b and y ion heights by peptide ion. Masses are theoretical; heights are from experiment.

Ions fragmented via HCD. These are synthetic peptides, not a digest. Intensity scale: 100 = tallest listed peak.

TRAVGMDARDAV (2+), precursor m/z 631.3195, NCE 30
pk 118.086 3 y1
pk 258.156 6 b2
pk 428.262 6 b4
pk 479.748 10 b9^2
pk 531.289 100 y5
pk 537.261 36 b10^2
pk 572.780 4 b11^2
pk 616.324 4 b6
pk 646.315 4 y6
pk 731.350 82 b7
pk 834.377 12 y8
pk 933.446 6 y9
pk 1004.483 17 y10

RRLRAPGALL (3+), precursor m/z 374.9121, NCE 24
pk 132.102 34 y1
pk 157.108 1 b2^2
pk 245.186 6 y2
pk 291.701 1 b4^2
pk 327.220 3 b5^2
pk 404.257 5 b7^2
pk 439.775 92 b8^2
pk 470.297 2 y5
pk 496.317 100 b9^2

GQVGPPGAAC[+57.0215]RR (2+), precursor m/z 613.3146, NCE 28
pk 175.119 71 y1
pk 186.087 94 b2
pk 285.156 59 b3
pk 342.177 34 b4
pk 442.730 100 y8^2
pk 471.240 83 y9^2
pk 520.775 86 y10^2
pk 584.804 35 y11^2
pk 884.452 45 y8
pk 1051.510 62 b11

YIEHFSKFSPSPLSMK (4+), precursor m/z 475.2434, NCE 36
pk 147.113 65 y1
pk 272.132 2 b4^2
pk 277.155 16 b2
pk 278.153 36 y2
pk 288.165 31 y5^2
pk 365.185 85 y3
pk 380.522 2 b9^3
pk 389.182 3 b6^2
pk 406.197 3 b3
pk 412.873 2 b10^3
pk 453.229 3 b7^2
pk 478.269 45 y4
pk 543.256 15 b4
pk 570.280 9 b9^2
pk 575.322 100 y5
pk 662.354 20 y6
pk 690.325 14 b5
pk 759.407 19 y7
pk 777.357 11 b6
pk 846.439 9 y8
pk 905.452 2 b7
pk 993.507 3 y9

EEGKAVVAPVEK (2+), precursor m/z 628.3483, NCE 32
pk 147.113 23 y1
pk 259.092 8 b2
pk 276.155 37 y2
pk 316.114 2 b3
pk 375.224 7 y3
pk 392.714 2 b8^2
pk 441.240 3 b9^2
pk 444.209 5 b4
pk 470.795 5 y9^2
pk 472.277 100 y4
pk 499.306 10 y10^2
pk 515.246 17 b5
pk 543.314 45 y5
pk 563.827 4 y11^2
pk 614.314 13 b6
pk 642.382 37 y6
pk 713.383 6 b7
pk 741.451 33 y7
pk 784.420 16 b8
pk 812.488 54 y8
pk 881.473 2 b9
pk 940.583 3 y9
pk 980.541 4 b10
pk 997.604 9 y10
pk 1109.584 2 b11

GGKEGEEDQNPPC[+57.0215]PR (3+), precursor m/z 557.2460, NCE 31
pk 115.050 1 b2
pk 175.119 1 y1
pk 243.145 4 b3
pk 265.131 7 y4^2
pk 272.172 6 y2
pk 313.658 65 y5^2
pk 344.151 1 b7^2
pk 370.679 1 y6^2
pk 372.188 5 b4
pk 401.664 7 b8^2
pk 429.209 2 b5
pk 432.202 3 y3
pk 434.708 1 y7^2
pk 465.694 3 b9^2
pk 522.715 3 b10^2
pk 529.255 54 y4
pk 558.252 8 b6
pk 571.241 1 b11^2
pk 626.308 100 y5
pk 687.294 9 b7
pk 740.351 17 y6
pk 778.344 1 y13^2
pk 802.321 12 b8
pk 868.409 1 y7
pk 930.380 10 b9
pk 983.436 1 y8
pk 1044.423 11 b10

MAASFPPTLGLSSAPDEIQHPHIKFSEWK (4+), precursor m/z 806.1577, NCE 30
pk 147.113 61 y1
pk 203.085 53 b2
pk 274.122 48 b3
pk 333.192 44 y2
pk 508.222 26 b5
pk 549.267 22 y4
pk 630.988 34 y15^3
pk 696.335 32 y5
pk 718.875 22 y11^2
pk 750.383 42 y19^3
pk 775.417 30 y12^2
pk 803.376 30 b8
pk 824.430 61 y6
pk 839.939 33 y13^2
pk 897.452 28 y14^2
pk 905.469 100 y24^3
pk 945.979 95 y15^2
pk 954.492 17 y25^3
pk 973.481 57 b10
pk 981.497 51 y16^2
pk 983.503 36 y26^3
pk 1025.013 18 y17^2
pk 1025.999 34 b20^2
pk 1068.529 62 y18^2
pk 1074.573 23 y8
pk 1171.626 84 y9
pk 1308.685 18 y10

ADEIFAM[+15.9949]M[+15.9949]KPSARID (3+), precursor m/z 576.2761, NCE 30
pk 134.045 1 y1
pk 187.071 36 b2
pk 316.114 43 b3
pk 329.680 2 y6^2
pk 393.727 1 y7^2
pk 403.230 1 y3
pk 429.198 6 b4
pk 467.245 3 y8^2
pk 474.267 1 y4
pk 540.762 14 y9^2
pk 561.299 2 y5
pk 576.281 47 y10^2
pk 649.815 100 y11^2
pk 658.352 35 y6
pk 706.357 32 y12^2
pk 770.879 18 y13^2
pk 786.447 4 y7
pk 797.392 2 b14^2
pk 828.392 6 y14^2
pk 933.482 3 y8
pk 1080.518 1 y9
pk 1151.555 1 y10

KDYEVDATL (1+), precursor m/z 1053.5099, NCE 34
pk 233.150 10 y2
pk 244.129 100 b2
pk 407.193 46 b3
pk 536.235 71 b4
pk 635.304 94 b5
pk 647.325 4 y6
pk 750.330 78 b6
pk 821.368 52 b7
pk 922.415 26 b8

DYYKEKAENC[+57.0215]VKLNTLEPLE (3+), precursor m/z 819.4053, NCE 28
pk 148.060 16 y1
pk 261.145 24 y2
pk 279.098 7 b2
pk 358.197 100 y3
pk 442.161 4 b3
pk 487.240 5 y4
pk 764.859 4 b12^2
pk 815.411 3 y14^2
pk 815.415 3 y7
pk 878.422 8 b14^2
pk 928.946 10 b15^2
pk 985.488 15 b16^2
pk 1050.009 77 b17^2

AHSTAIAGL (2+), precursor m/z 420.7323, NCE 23
pk 132.102 50 y1
pk 189.123 100 y2
pk 209.103 5 b2
pk 260.160 29 y3
pk 291.156 2 b6^2
pk 296.135 3 b3
pk 326.674 11 b7^2
pk 355.185 7 b8^2
pk 373.245 1 y4
pk 397.183 3 b4
pk 468.220 32 b5
pk 581.304 65 b6
pk 652.341 62 b7
pk 709.363 52 b8

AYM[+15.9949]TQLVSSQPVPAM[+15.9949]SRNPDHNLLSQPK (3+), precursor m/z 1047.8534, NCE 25
pk 244.166 5 y2
pk 382.143 3 b3
pk 483.191 4 b4
pk 611.249 12 b5
pk 724.333 20 b6
pk 823.402 17 b7
pk 910.434 5 b8
pk 910.957 55 y16^2
pk 1009.018 74 y18^2
pk 1073.047 15 y19^2
pk 1116.563 31 y20^2
pk 1125.525 5 b10
pk 1160.079 100 y21^2
pk 1209.613 63 y22^2
pk 1266.155 34 y23^2
pk 1321.646 8 b12
pk 1330.185 10 y24^2
pk 1380.708 20 y25^2